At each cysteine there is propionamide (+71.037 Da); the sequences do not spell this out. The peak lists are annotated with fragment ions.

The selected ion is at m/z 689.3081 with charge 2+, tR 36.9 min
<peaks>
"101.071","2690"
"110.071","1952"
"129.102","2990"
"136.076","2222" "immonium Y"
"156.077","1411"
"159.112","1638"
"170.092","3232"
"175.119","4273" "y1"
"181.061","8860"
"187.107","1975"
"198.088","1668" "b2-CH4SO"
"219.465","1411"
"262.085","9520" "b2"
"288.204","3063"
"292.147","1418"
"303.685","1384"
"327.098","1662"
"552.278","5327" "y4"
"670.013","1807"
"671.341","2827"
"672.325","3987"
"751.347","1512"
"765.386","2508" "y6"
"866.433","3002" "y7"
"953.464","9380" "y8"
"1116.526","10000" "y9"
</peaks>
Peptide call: NM[+15.9949]YSTNVFTER, 0.99
Chemical formula: C58H88N16O21S | Precursor error: -1.0 ppm | Protein: ARSB protein (ARSB, A6QLZ3) | Position in protein: 208-218 | Neutral mass: 1376.602 Da | Order not fixed by the main ion series: N1-M2, N6-V7, F8-E10

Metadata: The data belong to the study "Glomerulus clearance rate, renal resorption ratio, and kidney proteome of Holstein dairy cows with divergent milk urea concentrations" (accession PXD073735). The sample under study is from Bos taurus. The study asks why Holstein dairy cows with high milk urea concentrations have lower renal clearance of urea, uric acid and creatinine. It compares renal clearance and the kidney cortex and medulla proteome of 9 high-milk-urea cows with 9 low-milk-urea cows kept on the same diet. The proteins underwent trypsin digestion. Spectrometer: Q Exactive HF.